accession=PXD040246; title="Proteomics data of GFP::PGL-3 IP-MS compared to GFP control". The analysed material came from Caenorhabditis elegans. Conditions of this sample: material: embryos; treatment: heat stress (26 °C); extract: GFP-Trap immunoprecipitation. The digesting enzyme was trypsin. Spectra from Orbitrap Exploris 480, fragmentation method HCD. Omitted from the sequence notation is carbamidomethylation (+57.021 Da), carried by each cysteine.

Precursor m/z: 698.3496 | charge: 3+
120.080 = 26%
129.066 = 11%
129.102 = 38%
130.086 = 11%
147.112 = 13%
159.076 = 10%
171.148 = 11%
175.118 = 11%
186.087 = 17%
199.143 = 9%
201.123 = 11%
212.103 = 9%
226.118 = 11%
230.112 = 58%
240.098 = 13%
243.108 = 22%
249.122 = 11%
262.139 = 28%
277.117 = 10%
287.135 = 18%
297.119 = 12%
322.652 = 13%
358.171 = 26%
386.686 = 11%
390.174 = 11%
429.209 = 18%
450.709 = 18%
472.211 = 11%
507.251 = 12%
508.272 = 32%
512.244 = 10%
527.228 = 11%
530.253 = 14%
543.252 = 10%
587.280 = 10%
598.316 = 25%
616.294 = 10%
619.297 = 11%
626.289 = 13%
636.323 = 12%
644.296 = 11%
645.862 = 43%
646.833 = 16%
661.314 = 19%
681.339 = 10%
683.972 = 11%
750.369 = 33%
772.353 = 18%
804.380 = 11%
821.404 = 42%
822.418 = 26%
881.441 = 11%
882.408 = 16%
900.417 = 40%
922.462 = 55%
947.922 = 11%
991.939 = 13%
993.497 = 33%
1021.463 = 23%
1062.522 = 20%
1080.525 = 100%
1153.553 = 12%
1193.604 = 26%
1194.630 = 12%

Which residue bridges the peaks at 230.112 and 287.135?
With a residue mass of 57.021, glycine (G) matches the gap of 57.023.

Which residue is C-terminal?
K, that is, lysine.

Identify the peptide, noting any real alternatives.
TQGAATGGQQLSATANQFVDK, 0.99

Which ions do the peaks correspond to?
m/z 120.08: imm F
m/z 129.07: int GA
m/z 129.10: y1-18
m/z 130.09: y1-17
m/z 147.11: y1
m/z 159.08: int TG
m/z 186.09: int QG
m/z 201.12: int LS
m/z 212.10: b2-18
m/z 230.11: b2
m/z 243.11: int NQ
m/z 262.14: y2
m/z 287.14: b3
m/z 358.17: b4
m/z 390.17: int NQF
m/z 429.21: b5
m/z 508.27: y4
m/z 512.24: b6-18
m/z 530.25: b6
m/z 587.28: b7
m/z 619.30: y5-17
m/z 626.29: b8-18
m/z 636.32: y5
m/z 644.30: b8
m/z 750.37: y6
m/z 772.35: b9
m/z 804.38: y7-17
m/z 821.40: y7
m/z 882.41: b10-18
m/z 900.42: b10
m/z 922.46: y8
m/z 993.50: y9
m/z 1062.52: y10-18
m/z 1080.53: y10
m/z 1153.55: b13-18
m/z 1193.60: y11

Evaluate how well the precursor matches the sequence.
Taking 698.3468 as the calculated m/z, the error equals +4.0 ppm.